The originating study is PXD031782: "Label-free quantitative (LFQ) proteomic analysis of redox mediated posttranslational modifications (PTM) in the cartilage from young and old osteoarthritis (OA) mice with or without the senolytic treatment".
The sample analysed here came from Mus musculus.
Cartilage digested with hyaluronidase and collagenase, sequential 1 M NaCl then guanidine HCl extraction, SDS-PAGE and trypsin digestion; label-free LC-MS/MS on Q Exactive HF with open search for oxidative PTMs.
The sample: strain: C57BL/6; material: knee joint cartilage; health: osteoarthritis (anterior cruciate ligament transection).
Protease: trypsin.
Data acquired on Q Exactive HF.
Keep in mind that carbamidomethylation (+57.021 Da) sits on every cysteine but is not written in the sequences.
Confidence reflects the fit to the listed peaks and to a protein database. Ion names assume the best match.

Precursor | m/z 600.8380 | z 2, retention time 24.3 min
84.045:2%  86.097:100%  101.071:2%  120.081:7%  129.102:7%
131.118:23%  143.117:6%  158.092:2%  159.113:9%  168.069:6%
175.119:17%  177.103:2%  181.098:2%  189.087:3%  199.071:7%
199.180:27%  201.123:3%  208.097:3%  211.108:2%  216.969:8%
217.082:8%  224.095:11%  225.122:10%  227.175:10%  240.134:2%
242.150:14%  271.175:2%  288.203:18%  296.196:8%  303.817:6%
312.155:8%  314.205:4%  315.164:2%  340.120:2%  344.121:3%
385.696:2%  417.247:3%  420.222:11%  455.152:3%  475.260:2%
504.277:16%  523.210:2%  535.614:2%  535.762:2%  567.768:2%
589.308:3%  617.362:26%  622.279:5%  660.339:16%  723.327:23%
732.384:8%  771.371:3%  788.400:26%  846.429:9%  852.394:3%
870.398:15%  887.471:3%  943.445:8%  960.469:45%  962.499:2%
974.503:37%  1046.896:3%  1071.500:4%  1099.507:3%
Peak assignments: y1 at 175.12; y4 at 475.26; y5 at 589.31; y6 at 660.34; y7 at 788.40; y8 at 887.47; y9 at 974.50; b2 at 227.18; b3 at 314.21; y1-NH3 at 158.09; y7-NH3 at 771.37; y7-H2O^2+ at 385.70; b3-H2O at 296.20; a2 at 199.18; internal IS at 201.12; internal SVQ at 315.16; imm. Q-NH3 at 84.05; imm. L/I at 86.10; imm. Q at 101.07
Suggested sequence: LISVQANVNSR (99%)
Chemical formula: C50H89N17O17
Theoretical neutral mass: 1199.6622 Da
Bonds covered: 7 of 10
Precursor neutral mass: 1199.661 Da
Specificity: one end was not made by the enzyme